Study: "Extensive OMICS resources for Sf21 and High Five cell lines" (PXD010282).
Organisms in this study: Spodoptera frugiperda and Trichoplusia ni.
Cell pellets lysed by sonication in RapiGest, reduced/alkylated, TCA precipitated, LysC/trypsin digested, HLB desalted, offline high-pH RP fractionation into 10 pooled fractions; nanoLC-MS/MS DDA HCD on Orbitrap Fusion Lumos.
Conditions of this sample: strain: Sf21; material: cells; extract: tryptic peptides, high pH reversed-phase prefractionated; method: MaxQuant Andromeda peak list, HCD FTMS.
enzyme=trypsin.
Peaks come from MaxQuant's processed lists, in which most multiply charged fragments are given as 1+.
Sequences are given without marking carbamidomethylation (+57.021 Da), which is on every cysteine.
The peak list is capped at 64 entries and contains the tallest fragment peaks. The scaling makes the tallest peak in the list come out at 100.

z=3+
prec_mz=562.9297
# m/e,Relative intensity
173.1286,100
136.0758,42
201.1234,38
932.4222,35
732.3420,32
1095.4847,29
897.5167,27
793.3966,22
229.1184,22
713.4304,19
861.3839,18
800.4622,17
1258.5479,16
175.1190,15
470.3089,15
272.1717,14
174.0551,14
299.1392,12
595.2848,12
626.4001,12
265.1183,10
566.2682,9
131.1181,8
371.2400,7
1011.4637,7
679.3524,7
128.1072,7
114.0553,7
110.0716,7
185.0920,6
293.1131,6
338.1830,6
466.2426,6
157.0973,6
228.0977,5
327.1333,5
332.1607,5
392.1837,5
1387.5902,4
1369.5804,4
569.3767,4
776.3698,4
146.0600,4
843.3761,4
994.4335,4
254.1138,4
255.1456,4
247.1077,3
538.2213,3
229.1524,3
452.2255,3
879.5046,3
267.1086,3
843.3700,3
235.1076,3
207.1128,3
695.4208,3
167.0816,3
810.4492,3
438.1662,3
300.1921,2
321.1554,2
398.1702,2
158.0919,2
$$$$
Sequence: SIVEYYAEHEQYR (very likely) or SLVEYYAEHEQYR (long shot)
Modifications: none; Elemental formula: C76H107N19O25; Precursor error: -0.8 ppm; Bonds covered: 11 of 12; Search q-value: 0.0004; Neutral mass: 1685.767 Da
Interpreted peaks (best match): 110.0716 H immonium, 136.0758 Y immonium, 158.0919 y1-NH3, 173.1286 a2, 175.1190 y1, 201.1234 b2, 207.1128 int(YA-CO), 229.1184 int(VE), 235.1076 int(YA), 265.1183 int(EY-CO), 267.1086 int(EH), 293.1131 int(EY), 299.1392 int(YY-CO), 300.1921 b3, 321.1554 y2-NH3, 327.1333 int(YY), 338.1830 y2, 392.1837 int(VEY), 398.1702 int(YYA), 466.2426 y3, 595.2848 y4, 732.3420 y5, 843.3761 y6-H2O, 861.3839 y6, 932.4222 y7, 1095.4847 y8, 1258.5479 y9, 1369.5804 y10-H2O, 1387.5902 y10